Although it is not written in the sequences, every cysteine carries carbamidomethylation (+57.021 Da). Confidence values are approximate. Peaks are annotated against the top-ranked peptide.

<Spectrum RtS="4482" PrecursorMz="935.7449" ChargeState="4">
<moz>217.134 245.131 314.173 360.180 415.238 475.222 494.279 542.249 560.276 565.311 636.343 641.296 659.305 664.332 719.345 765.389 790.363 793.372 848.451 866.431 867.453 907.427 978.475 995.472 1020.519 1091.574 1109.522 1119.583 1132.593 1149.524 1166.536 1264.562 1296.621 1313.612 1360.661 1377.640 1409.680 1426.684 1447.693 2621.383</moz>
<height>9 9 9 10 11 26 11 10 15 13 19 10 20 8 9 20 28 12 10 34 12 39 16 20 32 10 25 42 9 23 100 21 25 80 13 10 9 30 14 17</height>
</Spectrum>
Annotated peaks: y5 (719.345), y5^2 (360.180), y8 +STA (978.475), y9 +L (1091.574), y12 +GPD (1360.661), y13 +S (1447.693), y21^2 (1132.593), y24 +PFL (2621.383), b6 (664.332), b7 +E (793.372), b8 +N (907.427), b9 +I (1020.519), b10 +V (1119.583), b10^2 (560.276), a6 (636.343), a7 (765.389), int PFLG (415.238)
Sequences that fit:
1. AHLNDLENIVPFLGIGLLYSLSGPDLSTALM(ox)HFR	0.90
Mods: oxidation on M31 | Theoretical neutral mass: 3738.9444 Da | Explained intensity: 35% | Bonds covered: 11 of 33 | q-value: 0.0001 | Neutral mass: 3738.950 Da | Order taken from the database: A1-L6, P11-L13, G14-L21, G23-D25, S27-A29, L30-R34

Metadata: For digestion, trypsin was used.